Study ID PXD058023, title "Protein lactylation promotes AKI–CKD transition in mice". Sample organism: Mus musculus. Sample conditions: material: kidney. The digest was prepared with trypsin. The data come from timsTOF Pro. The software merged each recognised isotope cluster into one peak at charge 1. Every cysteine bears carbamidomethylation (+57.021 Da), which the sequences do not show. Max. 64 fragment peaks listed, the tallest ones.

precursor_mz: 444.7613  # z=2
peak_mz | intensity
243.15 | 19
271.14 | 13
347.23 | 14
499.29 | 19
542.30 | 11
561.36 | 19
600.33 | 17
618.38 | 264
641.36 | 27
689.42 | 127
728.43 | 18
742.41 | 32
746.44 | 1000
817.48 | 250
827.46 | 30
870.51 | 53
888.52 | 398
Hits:
- AAGAGK[hydroxyisobutyryl]VTK (fairly confident)
Modifications: hydroxyisobutyrylation on K6
Molecular formula: C38H69N11O13
Monoisotopic mass: 887.5076 Da
Matched intensity: 95%
Bonds covered: 8 of 8
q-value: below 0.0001
Protein match: Elongation factor 1-alpha 1 (Eef1a1, P10126)
Position in protein: 445-453
Measured neutral mass: 887.508 Da
Fragment annotation: 243.15 is a4, 271.14 is b4, 347.23 is y3, 542.30 is b6, 561.36 is y4, 618.38 is y5, 641.36 is b7, 689.42 is y6, 728.43 is y7-H2O, 742.41 is b8, 746.44 is y7, 817.48 is y8, 888.52 is precursor